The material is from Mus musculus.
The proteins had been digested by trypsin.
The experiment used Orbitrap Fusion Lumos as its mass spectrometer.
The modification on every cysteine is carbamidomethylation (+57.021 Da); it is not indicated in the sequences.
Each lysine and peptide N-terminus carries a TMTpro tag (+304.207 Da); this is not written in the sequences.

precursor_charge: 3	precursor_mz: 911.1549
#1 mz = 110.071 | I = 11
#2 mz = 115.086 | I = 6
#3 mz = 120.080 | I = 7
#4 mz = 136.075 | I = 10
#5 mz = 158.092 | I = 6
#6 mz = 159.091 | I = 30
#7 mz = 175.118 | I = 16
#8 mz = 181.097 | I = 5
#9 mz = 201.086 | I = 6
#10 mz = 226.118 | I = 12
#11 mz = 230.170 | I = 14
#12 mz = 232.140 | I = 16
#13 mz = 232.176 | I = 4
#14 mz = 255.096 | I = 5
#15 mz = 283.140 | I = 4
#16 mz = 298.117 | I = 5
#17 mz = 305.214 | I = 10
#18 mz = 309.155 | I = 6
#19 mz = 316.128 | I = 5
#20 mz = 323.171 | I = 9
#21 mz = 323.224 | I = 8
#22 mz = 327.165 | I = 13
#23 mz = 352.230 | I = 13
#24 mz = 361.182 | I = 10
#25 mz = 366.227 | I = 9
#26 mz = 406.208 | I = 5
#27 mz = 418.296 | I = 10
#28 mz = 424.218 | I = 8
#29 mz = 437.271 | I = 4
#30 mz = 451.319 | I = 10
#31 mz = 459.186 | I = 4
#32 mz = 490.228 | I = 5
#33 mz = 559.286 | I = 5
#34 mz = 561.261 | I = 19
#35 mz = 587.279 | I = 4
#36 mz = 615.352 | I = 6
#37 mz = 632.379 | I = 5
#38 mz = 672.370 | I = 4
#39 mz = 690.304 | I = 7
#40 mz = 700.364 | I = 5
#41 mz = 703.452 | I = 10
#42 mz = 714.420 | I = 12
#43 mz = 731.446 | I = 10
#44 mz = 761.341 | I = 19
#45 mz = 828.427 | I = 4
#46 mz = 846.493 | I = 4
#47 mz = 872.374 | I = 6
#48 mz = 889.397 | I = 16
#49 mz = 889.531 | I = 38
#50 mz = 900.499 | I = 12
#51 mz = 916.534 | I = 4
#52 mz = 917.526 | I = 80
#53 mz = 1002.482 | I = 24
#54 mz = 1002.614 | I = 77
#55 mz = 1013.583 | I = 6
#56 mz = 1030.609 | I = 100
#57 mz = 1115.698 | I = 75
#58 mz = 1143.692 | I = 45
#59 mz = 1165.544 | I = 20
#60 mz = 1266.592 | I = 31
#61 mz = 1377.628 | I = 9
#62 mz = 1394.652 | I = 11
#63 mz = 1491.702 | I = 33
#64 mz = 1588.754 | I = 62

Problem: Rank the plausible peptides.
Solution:
#1 RGNVWLIPPQTYLQAEAEEGR (0.99)

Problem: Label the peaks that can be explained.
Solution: 136.075 = immonium Y | 158.092 = y1-NH3 | 159.091 = immonium W | 175.118 = y1 | 181.097 = y3²⁺ | 201.086 = AE internal | 226.118 = PQ internal | 232.140 = y2 | 305.214 = intact tag | 309.155 = PQT-H2O internal | 323.171 = PPQ internal | 327.165 = PQT internal | 361.182 = y3 | 366.227 = b4²⁺ | 424.218 = PPQT internal | 490.228 = y4 | 561.261 = y5 | 587.279 = PPQTY internal | 615.352 = b3-NH3 | 632.379 = b3 | 690.304 = y6 | 700.364 = PPQTYL internal | 703.452 = a4 | 714.420 = b4-NH3 | 731.446 = b4 | 761.341 = y7 | 872.374 = y8-NH3 | 889.397 = y8 | 889.531 = a5 | 900.499 = b5-NH3 | 917.526 = b5 | 1002.482 = y9 | 1002.614 = a6 | 1013.583 = b6-NH3 | 1030.609 = b6 | 1115.698 = a7 | 1143.692 = b7 | 1165.544 = y10 | 1266.592 = y11 | 1377.628 = y12-NH3 | 1394.652 = y12 | 1491.702 = y13 | 1588.754 = y14

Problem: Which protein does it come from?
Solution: Cullin-7 (Cul7, Q8VE73), residues 1529 to 1549.

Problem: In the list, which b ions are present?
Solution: b3, b4, b5, b6 and b7.

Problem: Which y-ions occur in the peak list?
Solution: y1, y2, y3, y4, y5, y6, y7, y8, y9, y10, y11, y12, y13 and y14.

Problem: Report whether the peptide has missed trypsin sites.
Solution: Number missed: 1, directly after R1.